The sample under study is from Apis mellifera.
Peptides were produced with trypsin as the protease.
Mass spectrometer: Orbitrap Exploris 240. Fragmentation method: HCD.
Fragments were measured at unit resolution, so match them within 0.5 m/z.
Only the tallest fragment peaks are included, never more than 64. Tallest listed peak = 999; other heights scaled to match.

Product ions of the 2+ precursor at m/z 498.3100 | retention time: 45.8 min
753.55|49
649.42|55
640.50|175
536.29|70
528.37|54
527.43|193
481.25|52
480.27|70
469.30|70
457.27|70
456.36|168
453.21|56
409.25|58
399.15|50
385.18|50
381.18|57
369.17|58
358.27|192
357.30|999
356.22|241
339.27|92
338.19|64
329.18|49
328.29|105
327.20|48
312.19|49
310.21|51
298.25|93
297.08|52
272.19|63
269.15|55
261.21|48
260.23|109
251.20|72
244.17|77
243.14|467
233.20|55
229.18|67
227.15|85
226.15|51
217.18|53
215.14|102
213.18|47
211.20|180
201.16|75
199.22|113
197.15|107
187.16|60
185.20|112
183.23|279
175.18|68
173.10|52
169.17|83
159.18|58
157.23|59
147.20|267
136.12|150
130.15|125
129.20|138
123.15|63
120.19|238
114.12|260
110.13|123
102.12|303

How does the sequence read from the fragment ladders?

Charge 2+ and m/z 498.3100 put the neutral mass of the precursor at 994.605 Da.

y series, C-terminal end first, starting from the mass of water plus a proton (19.018):
y1 147.20: +128.18 = K/Q
y2 260.23: +113.03 = L/I
y3 357.30: +97.07 = P
y4 456.36: +99.06 = V
y5 527.43: +71.07 = A
y6 640.50: +113.07 = L/I
y7 753.55: +113.05 = L/I
From: last y ion; to: whole peptide (MH+); difference: 242.06 = a gap (could be E + L/I, or K/Q + N, in either order)

b ladder, read from the N-terminal end, beginning with a proton (1.007):
b1 114.12: +113.11 = maybe L/I
b2 243.14: +129.02 = E
b3 356.22: +113.08 = L/I
b4 469.30: +113.08 = L/I

Result: <gap 113.11>ELLAVPL(K/Q), incomplete where a mass is shown. L is written for L/I.

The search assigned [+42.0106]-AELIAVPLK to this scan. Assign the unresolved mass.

[+42.0106]-A accounts for the 113.11 gap (calc. 113.048).
Total: 994.606 Da calculated, 994.605 Da from the precursor.

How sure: 99%
Ion assignments: {"357.30": "y3", "243.14": "b2", "147.20": "y1", "114.12": "b1", "356.22": "b3", "527.43": "y5", "358.27": "y3+i", "640.50": "y6", "456.36": "y4", "129.20": "y1-H2O", "260.23": "y2", "328.29": "a3", "215.14": "a2", "339.27": "y3-H2O", "457.27": "y4+i", "469.30": "b4", "338.19": "b3-H2O", "528.37": "y5+i", "753.55": "y7"}